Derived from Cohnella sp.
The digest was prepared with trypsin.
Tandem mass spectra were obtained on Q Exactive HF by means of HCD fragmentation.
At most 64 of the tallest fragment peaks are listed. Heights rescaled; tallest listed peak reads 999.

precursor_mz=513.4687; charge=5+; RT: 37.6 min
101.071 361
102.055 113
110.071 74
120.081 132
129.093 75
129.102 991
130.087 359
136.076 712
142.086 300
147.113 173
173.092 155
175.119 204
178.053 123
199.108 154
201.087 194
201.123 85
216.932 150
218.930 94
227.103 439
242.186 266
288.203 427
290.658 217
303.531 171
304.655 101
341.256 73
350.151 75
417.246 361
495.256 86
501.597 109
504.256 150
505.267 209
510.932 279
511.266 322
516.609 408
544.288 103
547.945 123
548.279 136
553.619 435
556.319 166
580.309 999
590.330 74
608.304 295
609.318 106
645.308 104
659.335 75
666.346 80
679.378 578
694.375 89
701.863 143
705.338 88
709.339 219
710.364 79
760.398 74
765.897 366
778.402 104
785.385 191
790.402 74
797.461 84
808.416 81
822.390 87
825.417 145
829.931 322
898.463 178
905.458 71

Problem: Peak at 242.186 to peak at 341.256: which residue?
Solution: Subtraction gives 99.070, which matches the residue mass of valine (V) (99.068).

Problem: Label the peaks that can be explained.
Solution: y1 +R 175.119, y2 +L 288.203, y3 +E 417.246, y4 +Y 580.309, y4^2 290.658, y5 +V 679.378, y6 +E 808.416, b2 +LK 242.186, b3 +V 341.256, b12^2 666.346, b13^2 +A 701.863, b14^2 +Q 765.897, b14^3 510.932, b15^2 +Q 829.931, b15^3 553.619, y6-H2O 790.402, y10-NH3^2 608.304, int(AE-CO) 173.092, int(PE-CO) 199.108, int(AE) 201.087, int(PE) 227.103, int(VYEL) 505.267, imm Q 101.071, imm E 102.055, imm H 110.071, imm Y 136.076, b14^3 M+1 511.266

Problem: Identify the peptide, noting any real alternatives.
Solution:
#1 LKVYAGAEHPHQAQQPEVYELR | 99%

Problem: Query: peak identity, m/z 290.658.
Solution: At m/z 290.658 the ion is y4^2, which denotes the last 4 residues (YELR), charge 2+.

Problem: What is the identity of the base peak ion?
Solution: The ion at m/z 580.309 is y4, corresponding to the last 4 residues (YELR), charge 1+.